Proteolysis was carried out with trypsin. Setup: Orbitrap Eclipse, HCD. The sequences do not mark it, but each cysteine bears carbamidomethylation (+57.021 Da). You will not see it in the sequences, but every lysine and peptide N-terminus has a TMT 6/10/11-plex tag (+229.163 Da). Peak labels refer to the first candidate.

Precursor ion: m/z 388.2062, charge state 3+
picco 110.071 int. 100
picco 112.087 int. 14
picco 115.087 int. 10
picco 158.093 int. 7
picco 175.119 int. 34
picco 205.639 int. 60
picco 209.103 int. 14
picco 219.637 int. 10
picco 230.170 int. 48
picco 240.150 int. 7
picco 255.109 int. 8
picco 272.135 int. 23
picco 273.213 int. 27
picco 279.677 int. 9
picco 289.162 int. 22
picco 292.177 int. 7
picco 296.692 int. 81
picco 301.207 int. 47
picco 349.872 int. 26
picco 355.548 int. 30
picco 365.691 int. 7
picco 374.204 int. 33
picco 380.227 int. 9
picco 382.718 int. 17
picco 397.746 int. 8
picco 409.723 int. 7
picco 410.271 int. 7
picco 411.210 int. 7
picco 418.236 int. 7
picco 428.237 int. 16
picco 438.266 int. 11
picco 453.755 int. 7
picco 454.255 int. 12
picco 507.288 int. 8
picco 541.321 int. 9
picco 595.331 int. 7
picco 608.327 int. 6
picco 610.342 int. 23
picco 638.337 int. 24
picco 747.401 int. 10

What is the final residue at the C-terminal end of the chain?
R = arginine.

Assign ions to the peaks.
[(175.119, "y1+"), (289.162, "y2+"), (279.677, "y4++"), (301.207, "b1+"), (438.266, "b2+"), (219.637, "b2++"), (158.093, "y1-NH3+"), (272.135, "y2-NH3+"), (428.237, "y3-NH3+"), (541.321, "y4-NH3+"), (382.718, "y6-H3PO4++"), (507.288, "b3-H3PO4+"), (273.213, "a1+"), (410.271, "a2+"), (355.548, "precursor-H3PO4+++"), (110.071, "Imm-H"), (112.087, "Imm-R-NH3"), (230.170, "tag ion")]

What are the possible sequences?
AHS[+79.9663]LRNR
How sure: 99%

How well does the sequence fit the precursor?
Theoretical m/z 388.2063; mass error -0.3 ppm.

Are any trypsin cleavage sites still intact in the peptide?
Missed after R5; count 1.